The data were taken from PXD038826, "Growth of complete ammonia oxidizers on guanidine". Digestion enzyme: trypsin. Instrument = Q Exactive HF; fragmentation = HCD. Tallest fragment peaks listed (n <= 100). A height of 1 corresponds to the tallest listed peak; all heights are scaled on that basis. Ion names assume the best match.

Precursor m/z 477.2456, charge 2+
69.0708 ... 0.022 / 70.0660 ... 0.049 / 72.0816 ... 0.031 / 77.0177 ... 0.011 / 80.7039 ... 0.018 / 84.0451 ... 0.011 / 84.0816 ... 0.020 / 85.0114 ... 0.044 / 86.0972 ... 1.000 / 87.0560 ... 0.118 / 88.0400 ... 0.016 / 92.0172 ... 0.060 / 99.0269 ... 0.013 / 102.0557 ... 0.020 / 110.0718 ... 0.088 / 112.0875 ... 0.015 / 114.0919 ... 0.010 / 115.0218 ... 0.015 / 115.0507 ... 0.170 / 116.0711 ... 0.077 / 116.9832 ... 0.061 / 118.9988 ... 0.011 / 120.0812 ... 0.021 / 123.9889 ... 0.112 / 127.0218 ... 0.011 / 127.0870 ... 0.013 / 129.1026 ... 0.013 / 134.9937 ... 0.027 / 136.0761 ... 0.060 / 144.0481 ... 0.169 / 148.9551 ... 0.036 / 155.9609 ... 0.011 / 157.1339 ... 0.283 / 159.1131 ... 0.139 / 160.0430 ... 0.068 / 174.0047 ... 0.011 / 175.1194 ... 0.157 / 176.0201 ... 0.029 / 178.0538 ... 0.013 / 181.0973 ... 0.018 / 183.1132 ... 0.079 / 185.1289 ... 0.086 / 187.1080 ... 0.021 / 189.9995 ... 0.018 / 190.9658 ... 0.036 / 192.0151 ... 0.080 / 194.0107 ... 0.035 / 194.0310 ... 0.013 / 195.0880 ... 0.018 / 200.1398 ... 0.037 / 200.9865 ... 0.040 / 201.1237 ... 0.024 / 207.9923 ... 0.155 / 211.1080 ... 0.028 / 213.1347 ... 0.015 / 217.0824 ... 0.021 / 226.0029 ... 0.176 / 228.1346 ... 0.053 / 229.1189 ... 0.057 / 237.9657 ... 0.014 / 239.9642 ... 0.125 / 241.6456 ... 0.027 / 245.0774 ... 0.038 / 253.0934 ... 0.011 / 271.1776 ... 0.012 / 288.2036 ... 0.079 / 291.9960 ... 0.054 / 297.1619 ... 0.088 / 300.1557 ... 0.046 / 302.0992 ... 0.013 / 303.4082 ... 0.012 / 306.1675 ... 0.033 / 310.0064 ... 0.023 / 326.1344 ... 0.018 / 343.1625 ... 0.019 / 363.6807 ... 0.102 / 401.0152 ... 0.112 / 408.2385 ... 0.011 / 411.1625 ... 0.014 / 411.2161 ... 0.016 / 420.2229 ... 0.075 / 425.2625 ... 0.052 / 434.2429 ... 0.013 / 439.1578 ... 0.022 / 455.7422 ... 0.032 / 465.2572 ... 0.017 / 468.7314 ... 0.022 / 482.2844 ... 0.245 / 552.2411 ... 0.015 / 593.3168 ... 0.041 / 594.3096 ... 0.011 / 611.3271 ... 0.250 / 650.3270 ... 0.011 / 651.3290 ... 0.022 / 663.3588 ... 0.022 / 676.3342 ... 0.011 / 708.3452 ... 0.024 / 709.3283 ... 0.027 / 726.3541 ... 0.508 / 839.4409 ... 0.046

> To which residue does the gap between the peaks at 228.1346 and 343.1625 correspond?
Measured gap 115.0279 versus residue mass 115.0269: a match to aspartate (D).

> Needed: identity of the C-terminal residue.
R = arginine.

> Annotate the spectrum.
175.1194  y1
288.2036  y2
425.2625  y3
482.2844  y4
241.6456  y4++
611.3271  y5
306.1675  y5++
726.3541  y6
363.6807  y6++
839.4409  y7
420.2229  y7++
115.0507  b1
228.1346  b2
343.1625  b3
271.1776  y2-NH3
408.2385  y3-NH3
465.2572  y4-NH3
593.3168  y5-H2O
297.1619  y5-H2O++
708.3452  y6-H2O
709.3283  y6-NH3
411.2161  y7-H2O++
87.0560  a1
200.1398  a2
468.7314  precursor-NH3++
195.0880  internal GH
201.1237  internal ID-CO
217.0824  internal DE-CO
229.1189  internal ID
245.0774  internal DE
302.0992  internal DEG
439.1578  internal DEGH
84.0451  immonium E-H2O
86.0972  immonium L/I
88.0400  immonium D
102.0557  immonium E
110.0718  immonium H
112.0875  immonium R-NH3

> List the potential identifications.
* [Carbamyl]-AIDEGHLR - fairly high

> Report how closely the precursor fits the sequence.
Theoretical m/z 477.2436; mass error +4.2 ppm.

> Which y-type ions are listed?
y1, y2, y3, y4, y5, y6 and y7.

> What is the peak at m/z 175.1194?
The ion observed at m/z 175.1194 is y1. It represents the last residue (R), charge 1+.

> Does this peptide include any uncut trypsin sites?
Missed sites: 0.